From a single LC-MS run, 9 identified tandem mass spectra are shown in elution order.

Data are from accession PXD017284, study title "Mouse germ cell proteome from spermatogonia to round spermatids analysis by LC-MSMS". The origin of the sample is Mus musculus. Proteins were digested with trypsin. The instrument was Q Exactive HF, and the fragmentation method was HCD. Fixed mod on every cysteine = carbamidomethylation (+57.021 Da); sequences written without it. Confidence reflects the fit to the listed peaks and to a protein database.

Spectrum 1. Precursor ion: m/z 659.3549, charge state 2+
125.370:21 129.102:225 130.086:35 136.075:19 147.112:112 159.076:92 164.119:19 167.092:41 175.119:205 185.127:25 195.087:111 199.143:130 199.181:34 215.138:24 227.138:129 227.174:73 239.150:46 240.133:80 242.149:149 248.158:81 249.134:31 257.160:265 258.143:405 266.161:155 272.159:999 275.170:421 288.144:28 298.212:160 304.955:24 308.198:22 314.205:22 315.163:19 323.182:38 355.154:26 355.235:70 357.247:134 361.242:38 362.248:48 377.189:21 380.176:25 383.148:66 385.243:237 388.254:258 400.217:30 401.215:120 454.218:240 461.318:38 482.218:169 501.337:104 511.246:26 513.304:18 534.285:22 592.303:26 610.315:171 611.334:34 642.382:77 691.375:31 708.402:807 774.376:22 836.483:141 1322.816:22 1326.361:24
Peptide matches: {"VGMGHKPPIPER": "90%"}
Mass error: -5.4 ppm | Intensity explained: 26% | Bond coverage: 4 of 11
Ion assignments: 129.102 a2 | 175.119 y1 | 308.198 PPI internal | 323.182 GHK internal | 383.148 GMGH internal | 401.215 y3 | 482.218 b5 | 592.303 b6-H2O | 610.315 b6 | 691.375 y6-NH3 | 708.402 y6

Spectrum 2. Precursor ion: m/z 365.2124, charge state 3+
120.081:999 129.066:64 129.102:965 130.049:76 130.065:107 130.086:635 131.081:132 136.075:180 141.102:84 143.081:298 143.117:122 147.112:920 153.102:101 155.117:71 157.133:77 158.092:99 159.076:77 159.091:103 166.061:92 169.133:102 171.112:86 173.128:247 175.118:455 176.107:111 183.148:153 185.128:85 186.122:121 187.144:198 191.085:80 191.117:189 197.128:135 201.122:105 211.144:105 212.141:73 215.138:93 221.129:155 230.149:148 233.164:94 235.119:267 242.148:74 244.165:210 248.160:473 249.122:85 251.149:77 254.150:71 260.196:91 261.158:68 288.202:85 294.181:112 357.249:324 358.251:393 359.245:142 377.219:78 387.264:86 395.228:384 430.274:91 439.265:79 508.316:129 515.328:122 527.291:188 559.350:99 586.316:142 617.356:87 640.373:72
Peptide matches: {"KLAGSELFTK": "90%"}
Mass error: -2.3 ppm | Intensity explained: 42% | Bond coverage: 4 of 9 | Organism: Mus musculus
Ion assignments: 120.081 F immonium | 129.102 y1-H2O | 130.086 y1-NH3 | 147.112 y1 | 230.149 y2-H2O | 242.148 LAG internal | 248.160 y2 | 377.219 y3-H2O | 395.228 y3 | 439.265 b5-H2O | 508.316 y4 | 586.316 b6

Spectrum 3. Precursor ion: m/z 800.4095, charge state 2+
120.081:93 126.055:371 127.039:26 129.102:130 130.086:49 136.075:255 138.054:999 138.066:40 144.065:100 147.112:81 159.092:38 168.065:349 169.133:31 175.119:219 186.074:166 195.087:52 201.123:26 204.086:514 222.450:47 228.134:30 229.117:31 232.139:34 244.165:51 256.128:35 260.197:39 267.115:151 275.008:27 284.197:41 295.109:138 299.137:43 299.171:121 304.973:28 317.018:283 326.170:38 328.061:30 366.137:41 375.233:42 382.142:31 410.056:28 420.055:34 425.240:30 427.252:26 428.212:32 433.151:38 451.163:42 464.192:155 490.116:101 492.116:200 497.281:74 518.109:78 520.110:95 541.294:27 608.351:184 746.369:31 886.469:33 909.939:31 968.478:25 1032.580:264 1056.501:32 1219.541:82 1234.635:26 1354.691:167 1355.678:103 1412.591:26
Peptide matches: {"MYSSVPVEVPLNHK": "90%"}
Mass error: -5.1 ppm | Intensity explained: 20% | Bond coverage: 5 of 13 | Organism: Mus musculus
Ion assignments: 129.102 y1-H2O | 130.086 y1-NH3 | 136.075 Y immonium | 147.112 y1 | 267.115 a2 | 295.109 b2 | 382.142 b3 | 451.163 b4-H2O | 608.351 y5 | 1032.580 y9

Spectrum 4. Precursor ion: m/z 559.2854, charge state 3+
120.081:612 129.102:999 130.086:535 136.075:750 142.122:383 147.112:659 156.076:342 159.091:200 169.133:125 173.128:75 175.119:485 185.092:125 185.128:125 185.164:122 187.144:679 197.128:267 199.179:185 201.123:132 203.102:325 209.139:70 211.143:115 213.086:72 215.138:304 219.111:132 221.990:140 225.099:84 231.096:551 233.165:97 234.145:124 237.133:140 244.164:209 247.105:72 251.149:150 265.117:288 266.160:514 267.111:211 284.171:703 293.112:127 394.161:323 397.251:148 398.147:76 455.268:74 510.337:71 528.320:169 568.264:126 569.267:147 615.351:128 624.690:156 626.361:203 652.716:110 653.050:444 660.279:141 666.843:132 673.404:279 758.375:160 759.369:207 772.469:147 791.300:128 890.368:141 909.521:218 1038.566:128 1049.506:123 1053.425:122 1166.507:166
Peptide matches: {"ITEYMEHVYLIHK": "99%"}
Mass error: -5.7 ppm | Intensity explained: 46% | Bond coverage: 10 of 12 | Organism: Mus musculus
Ion assignments: 129.102 y1-H2O | 130.086 y1-NH3 | 136.075 Y immonium | 147.112 y1 | 187.144 a2 | 197.128 b2-H2O | 215.138 b2 | 266.160 y2-H2O | 284.171 y2 | 394.161 TEY internal | 397.251 y3 | 398.147 MEH internal | 455.268 y7²⁺ | 510.337 y4 | 666.843 y10²⁺ | 673.404 y5 | 772.469 y6 | 909.521 y7 | 1038.566 y8 | 1166.507 b9

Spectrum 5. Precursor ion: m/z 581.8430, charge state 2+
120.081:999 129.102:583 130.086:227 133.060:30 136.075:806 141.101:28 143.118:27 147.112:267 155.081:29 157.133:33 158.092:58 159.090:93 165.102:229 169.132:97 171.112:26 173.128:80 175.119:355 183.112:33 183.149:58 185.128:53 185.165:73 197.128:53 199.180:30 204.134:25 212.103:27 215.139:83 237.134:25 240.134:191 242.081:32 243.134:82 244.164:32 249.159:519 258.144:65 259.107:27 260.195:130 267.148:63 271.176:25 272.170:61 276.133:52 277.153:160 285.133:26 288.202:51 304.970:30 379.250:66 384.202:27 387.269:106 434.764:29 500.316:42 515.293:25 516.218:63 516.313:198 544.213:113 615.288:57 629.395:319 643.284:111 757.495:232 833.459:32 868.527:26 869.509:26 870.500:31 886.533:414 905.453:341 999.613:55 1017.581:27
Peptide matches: {"YLEKLEVLR": "99%"}
Mass error: -3.7 ppm | Intensity explained: 47% | Bond coverage: 8 of 8
Ion assignments: 136.075 Y immonium | 158.092 y1-NH3 | 175.119 y1 | 215.139 LE-CO internal | 240.134 EK-H2O internal | 243.134 LE internal | 249.159 a2 | 258.144 EK internal | 271.176 y2-NH3 | 277.153 b2 | 288.202 y2 | 379.250 y6²⁺ | 387.269 y3 | 434.764 y7-H2O²⁺ | 500.316 y8²⁺ | 516.313 y4 | 629.395 y5 | 757.495 y6 | 868.527 y7-H2O | 869.509 y7-NH3 | 886.533 y7 | 999.613 y8

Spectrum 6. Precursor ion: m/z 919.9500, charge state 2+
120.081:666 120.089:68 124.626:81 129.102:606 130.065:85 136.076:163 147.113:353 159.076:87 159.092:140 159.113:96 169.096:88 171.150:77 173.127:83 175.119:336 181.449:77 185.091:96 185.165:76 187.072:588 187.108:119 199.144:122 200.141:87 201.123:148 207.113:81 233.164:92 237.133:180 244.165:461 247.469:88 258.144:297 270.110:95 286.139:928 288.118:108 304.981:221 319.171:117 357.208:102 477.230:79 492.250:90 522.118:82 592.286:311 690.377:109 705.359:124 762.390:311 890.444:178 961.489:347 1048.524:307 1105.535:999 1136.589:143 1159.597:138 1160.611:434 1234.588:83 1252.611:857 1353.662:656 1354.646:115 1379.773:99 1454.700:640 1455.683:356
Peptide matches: {"GEVVTTFGSAQGLSWSGR": "99%"}
Mass error: -5.7 ppm | Intensity explained: 62% | Bond coverage: 14 of 17 | Organism: Mus musculus
Ion assignments: 120.081 F immonium | 159.076 a2 | 159.092 W immonium | 171.150 VV-CO internal | 173.127 VT-CO internal | 175.119 y1 | 187.072 b2 | 199.144 VV internal | 201.123 VT internal | 258.144 a3 | 286.139 b3 | 319.171 y3 | 592.286 y5 | 705.359 y6 | 762.390 y7 | 890.444 y8 | 961.489 y9 | 1048.524 y10 | 1105.535 y11 | 1234.588 y12-H2O | 1252.611 y12 | 1353.662 y13 | 1454.700 y14

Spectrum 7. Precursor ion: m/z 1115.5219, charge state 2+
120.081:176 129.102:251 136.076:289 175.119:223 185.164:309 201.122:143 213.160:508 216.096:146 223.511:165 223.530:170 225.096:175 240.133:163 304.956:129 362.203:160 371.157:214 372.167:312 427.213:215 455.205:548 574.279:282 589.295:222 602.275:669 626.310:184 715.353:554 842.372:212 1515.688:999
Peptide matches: {"VMSHFLPNDLSFTDTYSQK": "90%"}
Mass error: -5.4 ppm | Intensity explained: 72% | Bond coverage: 6 of 18 | Organism: Mus musculus
Ion assignments: 120.081 F immonium | 129.102 y1-H2O | 136.076 Y immonium | 201.122 LS internal | 216.096 SQ internal | 225.096 SH internal | 362.203 y3 | 372.167 SHF internal | 427.213 a4 | 455.205 b4 | 574.279 a5 | 602.275 b5 | 626.310 y5 | 715.353 b6 | 842.372 y7 | 1515.688 y13

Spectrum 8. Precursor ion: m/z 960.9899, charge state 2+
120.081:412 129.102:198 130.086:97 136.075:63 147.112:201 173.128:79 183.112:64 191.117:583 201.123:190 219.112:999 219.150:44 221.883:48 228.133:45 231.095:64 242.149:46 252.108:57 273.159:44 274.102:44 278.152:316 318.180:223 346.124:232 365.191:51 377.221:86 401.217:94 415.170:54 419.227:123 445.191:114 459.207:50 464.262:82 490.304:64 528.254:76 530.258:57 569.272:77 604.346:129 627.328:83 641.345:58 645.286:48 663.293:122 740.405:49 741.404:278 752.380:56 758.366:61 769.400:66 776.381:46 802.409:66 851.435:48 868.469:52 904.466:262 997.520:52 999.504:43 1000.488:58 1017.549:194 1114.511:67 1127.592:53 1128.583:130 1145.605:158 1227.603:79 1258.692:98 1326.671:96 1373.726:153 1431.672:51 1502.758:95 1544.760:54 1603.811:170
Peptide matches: {"AFVTEDIQLYHNLVMK": "99%"}
Mass error: -8.5 ppm | Intensity explained: 87% | Bond coverage: 14 of 15 | Organism: Mus musculus
Ion assignments: 120.081 F immonium | 129.102 y1-H2O | 130.086 y1-NH3 | 136.075 Y immonium | 147.112 y1 | 173.128 VT-CO internal | 183.112 VT-H2O internal | 191.117 a2 | 201.123 VT internal | 219.112 b2 | 228.133 NL internal | 231.095 TE internal | 242.149 IQ internal | 252.108 HN internal | 278.152 y2 | 318.180 b3 | 346.124 TED internal | 365.191 HNL internal | 377.221 y3 | 401.217 b4-H2O | 415.170 YHN internal | 419.227 b4 | 445.191 VTED internal | 459.207 TEDI internal | 464.262 HNLV internal | 490.304 y4 | 528.254 LYHN internal | 530.258 b5-H2O | 604.346 y5 | 645.286 b6-H2O | 663.293 b6 | 741.404 y6 | 758.366 b7-H2O | 776.381 b7 | 802.409 y13²⁺ | 904.466 y7 | 999.504 b9-H2O | 1000.488 b9-NH3 | 1017.549 y8 | 1128.583 y9-NH3 | 1145.605 y9 | 1258.692 y10 | 1373.726 y11 | 1431.672 b12 | 1502.758 y12 | 1544.760 b13 | 1603.811 y13

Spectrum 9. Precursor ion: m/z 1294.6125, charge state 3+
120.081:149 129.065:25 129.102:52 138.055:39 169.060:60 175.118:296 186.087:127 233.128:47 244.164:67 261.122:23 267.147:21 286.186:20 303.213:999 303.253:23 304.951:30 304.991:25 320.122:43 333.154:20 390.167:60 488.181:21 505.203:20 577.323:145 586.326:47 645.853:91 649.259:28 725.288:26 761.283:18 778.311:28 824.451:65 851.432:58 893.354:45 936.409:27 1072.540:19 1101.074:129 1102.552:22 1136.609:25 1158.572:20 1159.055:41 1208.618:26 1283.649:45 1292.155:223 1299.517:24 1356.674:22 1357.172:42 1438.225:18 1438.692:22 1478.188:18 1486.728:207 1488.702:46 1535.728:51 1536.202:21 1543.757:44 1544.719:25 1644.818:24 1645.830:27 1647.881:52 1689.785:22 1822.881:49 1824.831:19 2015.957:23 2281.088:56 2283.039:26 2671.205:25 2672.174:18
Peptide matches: {"GQFGDSGFNPYEPAVDFFSGDIMIHPVTNRPADKR": "99%"}
Mass error: -2.9 ppm | Intensity explained: 77% | Bond coverage: 18 of 34 | Organism: Mus musculus
Ion assignments: 120.081 F immonium | 169.060 b2-NH3 | 175.118 y1 | 186.087 b2 | 233.128 PY-CO internal | 261.122 PY internal | 286.186 y2-NH3 | 303.213 y2 | 320.122 FGD internal | 333.154 b3 | 390.167 PYE internal | 488.181 b5-NH3 | 505.203 b5 | 577.323 y10²⁺ | 586.326 y5 | 645.853 y11²⁺ | 649.259 b7 | 778.311 b8-H2O | 824.451 y14²⁺ | 893.354 b9-NH3 | 1101.074 y19²⁺ | 1136.609 y10-NH3 | 1158.572 y20²⁺ | 1283.649 y23-NH3²⁺ | 1292.155 y23²⁺ | 1299.517 b12 | 1356.674 y24²⁺ | 1357.172 y24²⁺ iso1 | 1438.225 y25²⁺ | 1486.728 y26²⁺ | 1543.757 y27²⁺ | 1645.830 y29²⁺ | 1647.881 y14